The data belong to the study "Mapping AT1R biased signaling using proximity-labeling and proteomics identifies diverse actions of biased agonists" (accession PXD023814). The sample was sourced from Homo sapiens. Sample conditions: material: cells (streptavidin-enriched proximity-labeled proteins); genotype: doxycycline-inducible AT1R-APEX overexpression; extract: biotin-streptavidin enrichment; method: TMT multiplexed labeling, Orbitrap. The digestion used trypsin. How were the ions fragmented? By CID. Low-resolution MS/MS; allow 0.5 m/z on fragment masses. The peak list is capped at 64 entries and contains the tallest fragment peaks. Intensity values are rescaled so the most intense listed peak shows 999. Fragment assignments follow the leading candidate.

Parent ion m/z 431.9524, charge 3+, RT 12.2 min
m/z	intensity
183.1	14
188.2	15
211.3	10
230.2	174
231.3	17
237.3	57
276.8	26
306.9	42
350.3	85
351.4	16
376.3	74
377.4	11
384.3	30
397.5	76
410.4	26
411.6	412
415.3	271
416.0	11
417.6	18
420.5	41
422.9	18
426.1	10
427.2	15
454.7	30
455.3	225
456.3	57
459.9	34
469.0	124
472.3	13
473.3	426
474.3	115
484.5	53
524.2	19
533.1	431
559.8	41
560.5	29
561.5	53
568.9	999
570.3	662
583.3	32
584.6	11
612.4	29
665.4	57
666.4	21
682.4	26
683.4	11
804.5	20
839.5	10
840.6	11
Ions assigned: 376.3 -> y(1), 473.3 -> y(2), 237.3 -> y(2)^2, 420.5 -> y(5)^2, 484.5 -> y(7)^2, 384.3 -> b(2), 455.3 -> b(3), 276.8 -> b(4)^2, 665.4 -> b(5), 411.6 -> b(6)^2, 459.9 -> b(7)^2, 612.4 -> y(3)-NH3, 377.4 -> y(1) M+1, 474.3 -> y(2) M+1, 666.4 -> b(5) M+1
Interpretation: [+229.1629]-PGAPLRPK[+229.1629] (confidence 99%)
Mods: a TMT 6/10/11-plex tag on the N-terminus and a TMT 6/10/11-plex tag on K8; Calculated monoisotopic mass: 1292.8334 Da; Explained intensity: 32%; Bonds covered: 7 of 7; Source protein: Filamin-A (FLNA, P21333); Location: 271-278; Protein's organism: Homo sapiens; Order taken from the database: none